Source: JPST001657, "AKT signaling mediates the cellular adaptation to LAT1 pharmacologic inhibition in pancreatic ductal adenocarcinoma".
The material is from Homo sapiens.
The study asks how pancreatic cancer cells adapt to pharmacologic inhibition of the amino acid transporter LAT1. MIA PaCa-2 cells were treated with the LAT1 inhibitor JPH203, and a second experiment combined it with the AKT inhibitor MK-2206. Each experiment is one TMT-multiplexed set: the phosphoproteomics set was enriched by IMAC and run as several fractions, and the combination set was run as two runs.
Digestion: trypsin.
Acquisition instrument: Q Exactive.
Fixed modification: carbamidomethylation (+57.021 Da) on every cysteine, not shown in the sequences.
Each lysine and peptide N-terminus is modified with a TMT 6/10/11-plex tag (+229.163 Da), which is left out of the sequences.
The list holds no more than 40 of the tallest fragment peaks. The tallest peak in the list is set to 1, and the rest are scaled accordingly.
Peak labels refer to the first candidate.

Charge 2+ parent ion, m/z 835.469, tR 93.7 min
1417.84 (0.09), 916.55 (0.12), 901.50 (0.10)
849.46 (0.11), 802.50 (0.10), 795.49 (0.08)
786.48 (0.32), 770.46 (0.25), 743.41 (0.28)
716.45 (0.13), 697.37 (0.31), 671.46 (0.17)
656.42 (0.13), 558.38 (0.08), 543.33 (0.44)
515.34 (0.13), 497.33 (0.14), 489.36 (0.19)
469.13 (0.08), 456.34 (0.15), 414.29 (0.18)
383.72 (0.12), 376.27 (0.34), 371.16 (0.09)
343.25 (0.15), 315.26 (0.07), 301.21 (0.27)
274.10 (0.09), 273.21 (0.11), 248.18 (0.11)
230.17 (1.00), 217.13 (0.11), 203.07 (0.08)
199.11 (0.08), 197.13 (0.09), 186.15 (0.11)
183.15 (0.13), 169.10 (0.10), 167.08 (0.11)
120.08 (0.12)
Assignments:
230.17: whole tag
273.21: a1
301.21: b1
376.27: y1
414.29: b2
489.36: y2
515.34: a3
543.33: b3
558.38: y3-H3PO4
656.42: b4
671.46: y4-H3PO4
770.46: b5
786.48: p-H3PO4 2+
802.50: y5-H3PO4
901.50: b6
916.55: y6-H3PO4
Peptide call: ALELNMLS(ph)LK
Confidence in the match: very high
Calculated monoisotopic mass: 1668.9291 Da | Matched intensity: 57% | Cleavages seen: 8 of 9 | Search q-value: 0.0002 | Protein's organism: Homo sapiens | Stretches of unproven order: L7-S8